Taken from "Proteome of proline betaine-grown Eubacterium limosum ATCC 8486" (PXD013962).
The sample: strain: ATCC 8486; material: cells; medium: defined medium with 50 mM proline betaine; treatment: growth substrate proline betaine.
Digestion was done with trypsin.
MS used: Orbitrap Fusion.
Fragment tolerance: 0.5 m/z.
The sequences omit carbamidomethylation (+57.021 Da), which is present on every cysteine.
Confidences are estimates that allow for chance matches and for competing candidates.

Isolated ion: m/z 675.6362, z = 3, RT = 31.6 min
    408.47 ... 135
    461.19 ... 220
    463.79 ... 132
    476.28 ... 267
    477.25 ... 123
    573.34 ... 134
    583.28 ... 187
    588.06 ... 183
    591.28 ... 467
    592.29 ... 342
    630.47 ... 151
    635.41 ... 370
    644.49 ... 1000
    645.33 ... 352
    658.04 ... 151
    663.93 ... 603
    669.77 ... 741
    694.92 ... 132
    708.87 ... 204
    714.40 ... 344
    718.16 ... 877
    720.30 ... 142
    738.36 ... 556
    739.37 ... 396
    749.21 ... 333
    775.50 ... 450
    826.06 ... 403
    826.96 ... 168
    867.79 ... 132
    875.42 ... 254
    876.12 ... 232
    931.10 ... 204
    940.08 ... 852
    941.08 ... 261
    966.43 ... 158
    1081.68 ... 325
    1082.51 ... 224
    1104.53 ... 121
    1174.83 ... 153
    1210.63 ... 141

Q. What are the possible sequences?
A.
1) HGSMVAMTEDDLFDTVEK (99%)

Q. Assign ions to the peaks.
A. 408.47 [b8++], 463.79 [b9-H2O++], 476.28 [y4+], 573.34 [y5-H2O+], 583.28 [b6+], 588.06 [b11++], 591.28 [y5+], 635.41 [b12-H2O++], 644.49 [b12++], 669.77 [precursor-H2O+++], 708.87 [b13-H2O++], 714.40 [b7+], 718.16 [b13++], 720.30 [y6-H2O+], 738.36 [y6+], 775.50 [b14++], 826.06 [b15++], 875.42 [b16++], 931.10 [b17-H2O++], 940.08 [b17++], 966.43 [y8+], 1210.63 [y10+]

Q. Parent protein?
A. Phosphomethylpyrimidine synthase (B2M23_05585, A0AAC9QSP2), residues 134 to 151; number of other genes with the same peptide: 1.

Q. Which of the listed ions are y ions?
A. y4, y5, y6, y8 and y10.